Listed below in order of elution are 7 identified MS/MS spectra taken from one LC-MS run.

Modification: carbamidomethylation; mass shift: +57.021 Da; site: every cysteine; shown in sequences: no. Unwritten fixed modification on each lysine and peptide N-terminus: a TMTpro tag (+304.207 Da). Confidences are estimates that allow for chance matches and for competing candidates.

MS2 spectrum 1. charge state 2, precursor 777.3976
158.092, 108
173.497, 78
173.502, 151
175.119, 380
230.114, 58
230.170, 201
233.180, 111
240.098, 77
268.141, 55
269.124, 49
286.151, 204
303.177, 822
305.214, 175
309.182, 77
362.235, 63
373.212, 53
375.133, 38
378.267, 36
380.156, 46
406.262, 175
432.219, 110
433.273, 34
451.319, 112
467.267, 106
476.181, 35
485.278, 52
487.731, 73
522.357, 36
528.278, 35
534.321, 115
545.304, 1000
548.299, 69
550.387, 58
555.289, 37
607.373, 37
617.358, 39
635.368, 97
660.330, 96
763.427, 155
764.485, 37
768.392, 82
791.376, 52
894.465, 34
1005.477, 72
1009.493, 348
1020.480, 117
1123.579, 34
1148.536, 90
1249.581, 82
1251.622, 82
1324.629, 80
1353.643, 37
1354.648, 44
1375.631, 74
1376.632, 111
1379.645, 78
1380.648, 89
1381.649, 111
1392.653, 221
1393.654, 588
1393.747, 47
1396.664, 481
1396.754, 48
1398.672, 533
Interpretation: TQTQMDLEQR
Probability correct: 0.99
Modifications: only the fixed ones; Calculated monoisotopic mass: 1552.7840 Da; Share of listed intensity explained: 51%; Order not fixed by the main ion series: none
Peak labels:
158.092,y1-NH3
175.119,y1
230.114,internal QT
286.151,y2-NH3
303.177,y2
305.214,whole tag
375.133,internal QMD
378.267,a1
406.262,b1
432.219,y3
476.181,internal TQMD
528.278,y4-NH3
534.321,b2
545.304,y4
607.373,a3
617.358,b3-H2O
635.368,b3
660.330,y5
763.427,b4
768.392,prec-H2O++
791.376,y6
894.465,b5
1009.493,b6
1020.480,y8
1148.536,y9
1251.622,b8

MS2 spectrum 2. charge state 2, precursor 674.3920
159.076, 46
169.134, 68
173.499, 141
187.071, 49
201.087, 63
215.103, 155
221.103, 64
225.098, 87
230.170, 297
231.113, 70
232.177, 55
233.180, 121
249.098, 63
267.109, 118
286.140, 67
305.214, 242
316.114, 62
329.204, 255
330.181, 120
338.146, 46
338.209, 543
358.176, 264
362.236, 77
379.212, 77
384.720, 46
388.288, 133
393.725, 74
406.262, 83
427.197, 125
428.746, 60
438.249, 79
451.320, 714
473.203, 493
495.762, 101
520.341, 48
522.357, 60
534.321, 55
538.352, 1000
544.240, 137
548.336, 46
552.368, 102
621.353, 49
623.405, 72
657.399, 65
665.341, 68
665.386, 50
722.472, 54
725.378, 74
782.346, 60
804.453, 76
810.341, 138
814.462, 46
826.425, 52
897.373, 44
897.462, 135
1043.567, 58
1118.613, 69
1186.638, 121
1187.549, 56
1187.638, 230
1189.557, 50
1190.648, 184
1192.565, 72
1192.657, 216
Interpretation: GSFETAK
Probability correct: 0.90
Modifications: only the fixed ones; Calculated monoisotopic mass: 1346.7691 Da; Share of listed intensity explained: 17%; Order not fixed by the main ion series: S2-E4
Peak labels:
305.214,whole tag
362.236,b1
451.320,y1
522.357,y2
623.405,y3
665.386,prec-H2O++
725.378,b4
826.425,b5
897.462,b6

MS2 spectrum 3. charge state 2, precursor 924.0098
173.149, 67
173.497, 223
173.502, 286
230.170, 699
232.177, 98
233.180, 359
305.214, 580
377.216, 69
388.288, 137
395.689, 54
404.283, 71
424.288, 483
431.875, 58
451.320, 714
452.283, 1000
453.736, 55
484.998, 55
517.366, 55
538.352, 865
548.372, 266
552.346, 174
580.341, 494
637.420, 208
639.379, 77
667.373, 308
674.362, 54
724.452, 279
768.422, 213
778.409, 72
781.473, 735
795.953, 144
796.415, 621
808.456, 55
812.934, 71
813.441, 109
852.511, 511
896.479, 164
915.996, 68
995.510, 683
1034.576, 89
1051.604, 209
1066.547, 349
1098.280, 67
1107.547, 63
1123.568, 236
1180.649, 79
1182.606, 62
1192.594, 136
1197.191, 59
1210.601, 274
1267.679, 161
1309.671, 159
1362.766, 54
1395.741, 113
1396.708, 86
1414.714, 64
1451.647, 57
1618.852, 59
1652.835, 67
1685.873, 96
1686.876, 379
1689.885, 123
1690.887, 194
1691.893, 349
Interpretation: FQSEQAAGSVSK
Probability correct: 0.99
Modifications: only the fixed ones; Calculated monoisotopic mass: 1846.0082 Da; Share of listed intensity explained: 67%; Order not fixed by the main ion series: Q5-A6
Peak labels:
305.214,whole tag
424.288,a1
451.320,y1
452.283,b1
538.352,y2
552.346,a2
580.341,b2
637.420,y3
639.379,a3
667.373,b3
724.452,y4
768.422,a4
778.409,b4-H2O
781.473,y5
796.415,b4
852.511,y6
995.510,b6
1034.576,y8-NH3
1051.604,y8
1066.547,b7
1123.568,b8
1180.649,y9
1182.606,a9
1192.594,b9-H2O
1210.601,b9
1267.679,y10
1309.671,b10
1395.741,y11
1396.708,b11

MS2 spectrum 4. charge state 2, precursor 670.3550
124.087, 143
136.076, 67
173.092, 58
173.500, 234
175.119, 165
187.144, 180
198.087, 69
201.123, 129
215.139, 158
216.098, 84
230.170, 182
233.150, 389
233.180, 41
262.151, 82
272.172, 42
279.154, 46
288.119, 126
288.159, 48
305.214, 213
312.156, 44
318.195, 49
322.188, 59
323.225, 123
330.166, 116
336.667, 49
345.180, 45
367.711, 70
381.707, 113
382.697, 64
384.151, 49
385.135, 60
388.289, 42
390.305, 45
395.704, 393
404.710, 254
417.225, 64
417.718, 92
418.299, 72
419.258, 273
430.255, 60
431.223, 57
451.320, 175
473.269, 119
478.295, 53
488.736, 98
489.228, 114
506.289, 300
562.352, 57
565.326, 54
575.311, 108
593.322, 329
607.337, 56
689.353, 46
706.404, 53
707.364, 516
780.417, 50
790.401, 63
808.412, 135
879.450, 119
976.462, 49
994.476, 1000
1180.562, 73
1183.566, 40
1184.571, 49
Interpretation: NSSNTADITI
Probability correct: 0.99
Modifications: only the fixed ones; Calculated monoisotopic mass: 1338.6952 Da; Share of listed intensity explained: 52%; Order not fixed by the main ion series: T9-I10
Peak labels:
173.092,internal TA
198.087,internal NT-H2O
215.139,y2-H2O
216.098,internal NT
233.150,y2
288.119,internal TAD
305.214,whole tag
312.156,internal DIT-H2O
330.166,internal DIT
419.258,b1
478.295,a2
506.289,b2
565.326,a3
575.311,b3-H2O
593.322,b3
689.353,b4-H2O
707.364,b4
780.417,a5
790.401,b5-H2O
808.412,b5
879.450,b6
976.462,b7-H2O
994.476,b7

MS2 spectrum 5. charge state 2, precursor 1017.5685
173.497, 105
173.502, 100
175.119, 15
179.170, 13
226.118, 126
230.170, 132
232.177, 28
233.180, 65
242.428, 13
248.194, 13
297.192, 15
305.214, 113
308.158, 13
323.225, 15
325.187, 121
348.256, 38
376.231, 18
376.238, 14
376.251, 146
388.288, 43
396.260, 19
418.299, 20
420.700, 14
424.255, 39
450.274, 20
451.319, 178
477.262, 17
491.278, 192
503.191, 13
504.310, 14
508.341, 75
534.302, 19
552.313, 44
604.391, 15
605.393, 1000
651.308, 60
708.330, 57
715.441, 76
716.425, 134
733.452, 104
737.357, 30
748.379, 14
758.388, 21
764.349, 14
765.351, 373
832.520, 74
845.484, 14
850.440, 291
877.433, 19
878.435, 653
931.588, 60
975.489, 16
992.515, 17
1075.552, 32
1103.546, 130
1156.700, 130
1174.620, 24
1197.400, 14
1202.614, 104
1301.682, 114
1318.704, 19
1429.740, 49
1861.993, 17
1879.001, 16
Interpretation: ADCGGLPQVVQPGK
Probability correct: 0.99
Modifications: only the fixed ones; Calculated monoisotopic mass: 2033.1225 Da; Share of listed intensity explained: 83%; Order not fixed by the main ion series: none
Peak labels:
226.118,internal PQ
305.214,whole tag
325.187,internal PQV
348.256,a1
376.251,b1
424.255,internal PQVV
451.319,y1
491.278,b2
508.341,y2
552.313,internal PQVVQ
605.393,y3
651.308,b3
708.330,b4
715.441,y4-H2O
716.425,y4-NH3
733.452,y4
737.357,a5
765.351,b5
832.520,y5
850.440,a6
878.435,b6
931.588,y6
975.489,b7
1075.552,a8
1103.546,b8
1156.700,y8
1174.620,a9
1202.614,b9
1301.682,b10
1429.740,b11

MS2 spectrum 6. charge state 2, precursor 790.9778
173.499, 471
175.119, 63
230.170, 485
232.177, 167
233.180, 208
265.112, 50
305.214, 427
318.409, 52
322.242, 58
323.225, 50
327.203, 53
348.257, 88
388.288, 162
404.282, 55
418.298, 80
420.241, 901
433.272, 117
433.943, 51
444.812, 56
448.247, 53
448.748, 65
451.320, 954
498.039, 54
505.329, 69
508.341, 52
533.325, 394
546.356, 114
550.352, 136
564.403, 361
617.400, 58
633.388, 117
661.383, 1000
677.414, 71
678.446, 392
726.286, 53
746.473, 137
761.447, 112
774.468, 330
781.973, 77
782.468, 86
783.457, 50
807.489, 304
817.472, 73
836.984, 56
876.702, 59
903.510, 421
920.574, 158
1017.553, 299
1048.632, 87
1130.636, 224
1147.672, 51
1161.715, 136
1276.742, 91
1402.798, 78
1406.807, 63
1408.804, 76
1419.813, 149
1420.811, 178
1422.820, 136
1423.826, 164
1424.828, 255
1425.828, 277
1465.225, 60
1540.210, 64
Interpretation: DLQIENLK
Probability correct: 0.99
Modifications: only the fixed ones; Calculated monoisotopic mass: 1579.9431 Da; Share of listed intensity explained: 58%; Order not fixed by the main ion series: none
Peak labels:
305.214,whole tag
420.241,b1
451.320,y1
505.329,a2
533.325,b2
564.403,y2
633.388,a3
661.383,b3
678.446,y3
746.473,a4
774.468,b4
781.973,prec-H2O++
782.468,prec-NH3++
807.489,y4
903.510,b5
920.574,y5
1017.553,b6
1048.632,y6
1130.636,b7
1161.715,y7

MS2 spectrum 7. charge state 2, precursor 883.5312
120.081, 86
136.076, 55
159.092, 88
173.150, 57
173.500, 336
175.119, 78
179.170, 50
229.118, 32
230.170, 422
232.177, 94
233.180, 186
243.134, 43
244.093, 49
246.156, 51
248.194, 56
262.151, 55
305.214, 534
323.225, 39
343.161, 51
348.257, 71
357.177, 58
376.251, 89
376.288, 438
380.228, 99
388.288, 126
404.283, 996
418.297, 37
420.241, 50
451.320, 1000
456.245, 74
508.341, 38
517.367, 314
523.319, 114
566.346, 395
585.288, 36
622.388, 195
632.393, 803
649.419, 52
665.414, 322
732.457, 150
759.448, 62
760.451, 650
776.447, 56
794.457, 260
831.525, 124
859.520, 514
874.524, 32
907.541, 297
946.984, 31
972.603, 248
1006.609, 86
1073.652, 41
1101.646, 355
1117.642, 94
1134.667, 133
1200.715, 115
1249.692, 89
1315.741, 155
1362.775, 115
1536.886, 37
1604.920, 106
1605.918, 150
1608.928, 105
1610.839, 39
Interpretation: VLDQVLEVDK
Probability correct: 0.99
Modifications: only the fixed ones; Calculated monoisotopic mass: 1765.0482 Da; Share of listed intensity explained: 74%; Order not fixed by the main ion series: none
Peak labels:
229.118,internal LD
243.134,internal LE
244.093,internal DQ
305.214,whole tag
343.161,internal DQV
357.177,internal LDQ
376.288,a1
404.283,b1
451.320,y1
456.245,internal LDQV
517.367,b2
566.346,y2
632.393,b3
665.414,y3
732.457,a4
760.451,b4
776.447,y4-H2O
794.457,y4
831.525,a5
859.520,b5
874.524,prec-H2O++
907.541,y5
972.603,b6
1006.609,y6
1073.652,a7
1101.646,b7
1117.642,y7-NH3
1134.667,y7
1200.715,b8
1249.692,y8
1315.741,b9
1362.775,y9

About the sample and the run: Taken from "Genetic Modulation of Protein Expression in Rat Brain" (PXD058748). Sample source (organism): Rattus norvegicus. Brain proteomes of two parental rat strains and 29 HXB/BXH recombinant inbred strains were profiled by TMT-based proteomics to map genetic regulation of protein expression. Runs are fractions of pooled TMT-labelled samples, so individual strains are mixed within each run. The digestion used trypsin. Instrument = Orbitrap Fusion; fragmentation = HCD.